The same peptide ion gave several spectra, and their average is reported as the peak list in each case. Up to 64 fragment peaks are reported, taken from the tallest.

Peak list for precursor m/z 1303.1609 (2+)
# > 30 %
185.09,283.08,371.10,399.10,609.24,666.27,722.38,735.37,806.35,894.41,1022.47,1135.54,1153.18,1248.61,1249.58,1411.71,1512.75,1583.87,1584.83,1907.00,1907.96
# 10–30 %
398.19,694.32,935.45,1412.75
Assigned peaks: y7 = 735.37, y8 +A = 806.35, y9 +E = 935.45, y10 +S = 1022.47, y11 +I = 1135.54, y12 +L = 1248.61, y13 +Y = 1411.71, y14 +T = 1512.75, y18 = 1907.00, y21++ +PDW = 1153.18, b4 = 398.19, b2-NH3 = 185.09, b3-H2O = 283.08, y15 or b14 = 1583.87, y12 isotope = 1249.58, y13 isotope = 1412.75, y18 isotope = 1907.96
Rank 1: NSVPDWPLIATYLISEASLEGSSR
Probability: 99%
Mods: none
Elemental formula: C116H181N29O39
Calculated mass: 2604.3071 Da
Matched intensity: 66%
Residues whose order the peaks leave open: N1-V3, D5-W6, P7-A10, S18-R24

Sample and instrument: The sample was prepared from Zea mays. The data were collected using HCD fragmentation. Expect fragment mass errors of up to 0.5 m/z.